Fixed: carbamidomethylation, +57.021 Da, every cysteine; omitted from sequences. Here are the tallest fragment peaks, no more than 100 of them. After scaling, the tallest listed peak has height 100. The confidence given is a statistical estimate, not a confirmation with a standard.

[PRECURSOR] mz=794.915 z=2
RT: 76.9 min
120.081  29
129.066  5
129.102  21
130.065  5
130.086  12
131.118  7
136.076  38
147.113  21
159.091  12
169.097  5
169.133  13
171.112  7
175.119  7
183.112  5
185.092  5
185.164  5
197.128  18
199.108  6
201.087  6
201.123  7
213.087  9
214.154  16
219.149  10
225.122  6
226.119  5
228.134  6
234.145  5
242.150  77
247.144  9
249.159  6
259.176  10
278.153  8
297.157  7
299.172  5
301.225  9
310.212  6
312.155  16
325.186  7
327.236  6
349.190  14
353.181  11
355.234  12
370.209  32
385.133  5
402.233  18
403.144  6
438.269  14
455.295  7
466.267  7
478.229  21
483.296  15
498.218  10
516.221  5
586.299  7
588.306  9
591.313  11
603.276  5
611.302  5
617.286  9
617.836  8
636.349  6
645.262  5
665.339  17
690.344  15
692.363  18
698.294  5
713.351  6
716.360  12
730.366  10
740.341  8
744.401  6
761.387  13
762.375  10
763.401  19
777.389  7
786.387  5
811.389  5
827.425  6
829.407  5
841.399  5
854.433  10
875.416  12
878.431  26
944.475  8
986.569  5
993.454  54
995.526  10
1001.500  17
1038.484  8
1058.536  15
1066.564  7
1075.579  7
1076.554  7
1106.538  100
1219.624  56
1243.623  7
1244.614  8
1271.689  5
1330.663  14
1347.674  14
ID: GAIQILDDATIEAMK
Confidence: firm, 99%
Could also be: none in contention
Modifications: none | Elemental formula: C68H117N17O24S | Calculated monoisotopic mass: 1587.8178 Da | Backbone bonds with an ion: 13 of 14 | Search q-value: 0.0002 | Source protein: Uncharacterized protein (PBR_0412, D8DUE0) | Species: Segatella baroniae | Precursor neutral mass: 1587.815 Da
Labelled peaks:
  129.066 b2
  129.102 y1-H2O
  130.086 y1-NH3
  147.113 y1
  201.087 EA internal
  214.154 a3
  242.150 b3
  278.153 y2
  349.190 y3
  353.181 b4-NH3
  355.234 IQI internal
  370.209 b4
  403.144 DDAT internal
  455.295 a5
  466.267 b5-NH3
  478.229 y4
  483.296 b5
  591.313 y5
  665.339 y12-H2O 2+
  692.363 y6
  763.401 y7
  878.431 y8
  993.454 y9
  1106.538 y10
  1219.624 y11
  1330.663 y12-NH3
  1347.674 y12

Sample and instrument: Sample from Segatella baroniae B14. Recorded for this sample: strain: B14; material: cells; medium: M2-B. The proteins underwent trypsin digestion. Measured on Q Exactive HF (HCD).